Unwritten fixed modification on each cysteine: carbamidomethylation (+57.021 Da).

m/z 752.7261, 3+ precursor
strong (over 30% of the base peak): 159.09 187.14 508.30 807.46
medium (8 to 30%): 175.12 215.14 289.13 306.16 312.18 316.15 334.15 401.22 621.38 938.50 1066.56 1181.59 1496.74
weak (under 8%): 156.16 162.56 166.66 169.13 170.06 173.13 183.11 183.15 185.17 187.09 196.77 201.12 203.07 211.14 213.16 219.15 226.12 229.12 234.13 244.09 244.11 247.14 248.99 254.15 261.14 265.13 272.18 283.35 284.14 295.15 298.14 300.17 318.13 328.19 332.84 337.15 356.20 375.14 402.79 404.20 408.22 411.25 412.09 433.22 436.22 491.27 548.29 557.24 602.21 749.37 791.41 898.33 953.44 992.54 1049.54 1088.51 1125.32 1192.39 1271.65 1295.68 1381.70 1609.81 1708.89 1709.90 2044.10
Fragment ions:
175.12  y1
312.18  y2
411.25  y3
508.30  y4
621.38  y5
807.46  y6
938.50  y7
1066.56  y8
1181.59  y9
1381.70  y11
1496.74  y12
1609.81  y13
1708.89  y14
215.14  b2
401.22  b3
548.29  b4
295.15  y2-NH3
491.27  y4-NH3
1049.54  y8-NH3
187.14  a2
173.13  int(SI-CO)
183.11  int(SI-H2O)
183.15  int(LP-CO)
185.17  int(VL-CO)
201.12  int(SI)
203.07  int(DS)
211.14  int(LP)
213.16  int(VL)
219.15  int(FV-CO)
229.12  int(LD)
244.09  int(DQ)
247.14  int(FV)
272.18  int(LW-CO)
298.14  int(LDS-H2O)
300.17  int(LW)
306.16  int(WF-CO)
316.15  int(LDS)
318.13  int(MW)
328.19  int(VLD)
334.15  int(WF)
375.14  int(DQM)
433.22  int(WFV)
159.09  immonium W
1709.90  y14 M+1
ID: TLWFVLDSIDQMWLPVHR
How sure: confident, 99%
Formula: C107H158N26O26S
Calculated monoisotopic mass: 2255.1561 Da
Precursor error: +0.2 ppm
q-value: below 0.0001
Organism: Dicentrarchus labrax
Precursor neutral mass: 2255.156 Da
Residues the ladder does not order: T1-L2, S8-I9

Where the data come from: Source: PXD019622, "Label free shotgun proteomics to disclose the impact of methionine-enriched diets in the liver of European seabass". The sample derives from Dicentrarchus labrax. Experimental condition: material: liver; time: 85 days of feeding. The peptides result from digestion with trypsin. Instrument of acquisition: Q Exactive.